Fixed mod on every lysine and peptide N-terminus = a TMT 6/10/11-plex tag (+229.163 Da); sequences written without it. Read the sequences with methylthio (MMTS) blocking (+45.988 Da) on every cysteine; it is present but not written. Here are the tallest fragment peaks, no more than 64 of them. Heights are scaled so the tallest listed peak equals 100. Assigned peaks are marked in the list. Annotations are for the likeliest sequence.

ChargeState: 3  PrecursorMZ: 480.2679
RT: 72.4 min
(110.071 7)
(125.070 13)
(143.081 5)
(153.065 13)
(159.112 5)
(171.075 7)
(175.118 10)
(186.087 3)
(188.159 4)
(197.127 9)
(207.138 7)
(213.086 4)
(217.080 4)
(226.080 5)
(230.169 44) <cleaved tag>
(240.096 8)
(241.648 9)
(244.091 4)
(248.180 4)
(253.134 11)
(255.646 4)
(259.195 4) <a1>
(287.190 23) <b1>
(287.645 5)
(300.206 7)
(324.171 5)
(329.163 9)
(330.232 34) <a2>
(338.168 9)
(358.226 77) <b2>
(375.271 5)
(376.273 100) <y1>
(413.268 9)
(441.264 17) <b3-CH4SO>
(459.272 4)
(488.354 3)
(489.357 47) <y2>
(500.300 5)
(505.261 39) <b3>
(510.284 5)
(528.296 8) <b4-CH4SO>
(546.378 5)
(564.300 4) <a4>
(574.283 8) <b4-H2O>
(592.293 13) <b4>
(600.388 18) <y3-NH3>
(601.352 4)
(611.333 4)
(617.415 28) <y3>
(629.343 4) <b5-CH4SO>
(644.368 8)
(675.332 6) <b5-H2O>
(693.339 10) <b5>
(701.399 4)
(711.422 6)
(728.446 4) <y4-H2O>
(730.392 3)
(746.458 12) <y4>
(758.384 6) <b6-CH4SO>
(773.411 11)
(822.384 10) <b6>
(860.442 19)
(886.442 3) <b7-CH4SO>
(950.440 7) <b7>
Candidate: GAM[Oxidation]STEQIK (firm, 99%)
Mods: oxidation on M3
Elemental formula: C55[13C]8H109N13[15N]2O20S
Error: -5.9 ppm
Bond coverage: 8 of 8
Source protein: Alanine--tRNA ligase, cytoplasmic (Aars1, P50475)

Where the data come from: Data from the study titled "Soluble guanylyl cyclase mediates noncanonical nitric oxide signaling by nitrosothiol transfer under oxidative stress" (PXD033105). Organisms in this study: Mus musculus and Rattus norvegicus. Peptides were generated by digestion with trypsin. The instrument was Q Exactive HF.